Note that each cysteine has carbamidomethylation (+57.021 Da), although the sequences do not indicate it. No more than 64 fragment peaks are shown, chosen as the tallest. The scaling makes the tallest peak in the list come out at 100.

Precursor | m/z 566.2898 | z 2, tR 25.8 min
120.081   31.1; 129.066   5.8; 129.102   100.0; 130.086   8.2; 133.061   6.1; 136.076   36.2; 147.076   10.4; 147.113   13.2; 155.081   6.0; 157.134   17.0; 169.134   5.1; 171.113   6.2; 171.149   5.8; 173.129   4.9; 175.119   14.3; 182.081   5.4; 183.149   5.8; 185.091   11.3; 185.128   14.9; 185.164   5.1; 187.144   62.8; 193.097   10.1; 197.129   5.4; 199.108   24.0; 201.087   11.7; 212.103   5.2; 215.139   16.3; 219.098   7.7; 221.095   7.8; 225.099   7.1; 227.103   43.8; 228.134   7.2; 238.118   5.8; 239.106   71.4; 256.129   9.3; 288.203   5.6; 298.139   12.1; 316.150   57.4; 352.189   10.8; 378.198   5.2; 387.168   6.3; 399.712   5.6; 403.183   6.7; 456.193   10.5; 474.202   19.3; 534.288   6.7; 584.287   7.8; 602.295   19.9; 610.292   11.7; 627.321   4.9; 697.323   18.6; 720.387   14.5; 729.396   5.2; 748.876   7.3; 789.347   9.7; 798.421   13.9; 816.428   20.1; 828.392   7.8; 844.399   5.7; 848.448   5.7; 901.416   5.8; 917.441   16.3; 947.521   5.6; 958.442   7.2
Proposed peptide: TLKPGTMSPEA, 99%
Modifications: none
Molecular formula: C48H82N12O17S
Error: +0.8 ppm
Intensity explained: 31%
Bond coverage: 5 of 10
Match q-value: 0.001
Source protein: Proto-oncogene tyrosine-protein kinase Src (SRC, P12931)
Measured neutral mass: 1130.565 Da
Annotated peaks:
120.081   31.1 [n/a]; 129.066   5.8 [n/a]; 129.102   100.0 [n/a]; 130.086   8.2 [n/a]; 133.061   6.1 [n/a]; 136.076   36.2 [n/a]; 147.076   10.4 [n/a]; 147.113   13.2 [n/a]; 155.081   6.0 [n/a]; 157.134   17.0 [n/a]; 169.134   5.1 [n/a]; 171.113   6.2 [n/a]; 171.149   5.8 [n/a]; 173.129   4.9 [n/a]; 175.119   14.3 [n/a]; 182.081   5.4 [n/a]; 183.149   5.8 [n/a]; 185.091   11.3 [n/a]; 185.128   14.9 [n/a]; 185.164   5.1 [n/a]; 187.144   62.8 [a(2)]; 193.097   10.1 [n/a]; 197.129   5.4 [b(2)-H2O]; 199.108   24.0 [n/a]; 201.087   11.7 [y(2)-H2O]; 212.103   5.2 [n/a]; 215.139   16.3 [b(2)]; 219.098   7.7 [y(2)]; 221.095   7.8 [n/a]; 225.099   7.1 [n/a]; 227.103   43.8 [n/a]; 228.134   7.2 [n/a]; 238.118   5.8 [int(PGT-H2O)]; 239.106   71.4 [n/a]; 256.129   9.3 [int(PGT)]; 288.203   5.6 [n/a]; 298.139   12.1 [y(3)-H2O]; 316.150   57.4 [y(3)]; 352.189   10.8 [n/a]; 378.198   5.2 [n/a]; 387.168   6.3 [int(PGTM)]; 399.712   5.6 [b(8)-H2O++]; 403.183   6.7 [y(4)]; 456.193   10.5 [n/a]; 474.202   19.3 [int(PGTMS)]; 534.288   6.7 [n/a]; 584.287   7.8 [n/a]; 602.295   19.9 [n/a]; 610.292   11.7 [n/a]; 627.321   4.9 [n/a]; 697.323   18.6 [n/a]; 720.387   14.5 [n/a]; 729.396   5.2 [b(7)]; 748.876   7.3 [n/a]; 789.347   9.7 [y(8)]; 798.421   13.9 [b(8)-H2O]; 816.428   20.1 [b(8)]; 828.392   7.8 [n/a]; 844.399   5.7 [n/a]; 848.448   5.7 [n/a]; 901.416   5.8 [n/a]; 917.441   16.3 [y(9)]; 947.521   5.6 [n/a]; 958.442   7.2 [n/a]

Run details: The biological material was derived from Homo sapiens. The sample: strain: SMS-CTR; material: rhabdomyosarcoma cell line; genotype: HRAS Q61K mutant; extract: multiplexed kinase inhibitor bead enrichment. The digestion used trypsin. Acquired on Q Exactive HF with HCD.